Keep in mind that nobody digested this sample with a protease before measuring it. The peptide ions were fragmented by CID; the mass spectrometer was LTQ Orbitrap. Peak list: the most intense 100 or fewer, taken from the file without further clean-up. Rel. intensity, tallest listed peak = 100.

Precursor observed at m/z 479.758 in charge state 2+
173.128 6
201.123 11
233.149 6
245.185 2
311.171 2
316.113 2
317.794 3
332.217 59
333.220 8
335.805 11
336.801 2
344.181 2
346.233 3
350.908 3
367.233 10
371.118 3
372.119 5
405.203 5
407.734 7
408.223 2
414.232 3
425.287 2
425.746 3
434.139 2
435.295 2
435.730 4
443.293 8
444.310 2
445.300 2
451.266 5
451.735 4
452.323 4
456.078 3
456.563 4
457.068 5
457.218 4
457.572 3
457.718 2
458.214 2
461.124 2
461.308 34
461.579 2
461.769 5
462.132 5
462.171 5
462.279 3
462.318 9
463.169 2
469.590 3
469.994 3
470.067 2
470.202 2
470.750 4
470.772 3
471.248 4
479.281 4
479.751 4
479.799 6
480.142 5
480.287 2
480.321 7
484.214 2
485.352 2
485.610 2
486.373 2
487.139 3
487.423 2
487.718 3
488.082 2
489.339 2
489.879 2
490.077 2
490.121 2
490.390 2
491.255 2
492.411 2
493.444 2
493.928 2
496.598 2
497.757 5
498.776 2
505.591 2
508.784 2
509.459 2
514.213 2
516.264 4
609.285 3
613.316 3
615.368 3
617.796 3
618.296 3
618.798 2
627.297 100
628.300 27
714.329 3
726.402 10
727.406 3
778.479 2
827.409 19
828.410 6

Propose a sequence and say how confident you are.
#1 AEDPTISLL - very strong, 98%

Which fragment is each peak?
b6	627.30
y3	332.22
b6 iso1	628.30
b8	827.41
y3 iso1	333.22
b8 iso1	828.41
p-H2O++	470.75
p-H2O++ iso1	471.25
b7	714.33
b6-H2O	609.29
y4	445.30
b5	514.21
b3	316.11
y2	245.19
Looks chimeric with: IEVSSPITL, charge 2, m/z 479.78; its peaks: y2 233.15, y3 346.23, b5 516.26, b6 613.32, b7 726.40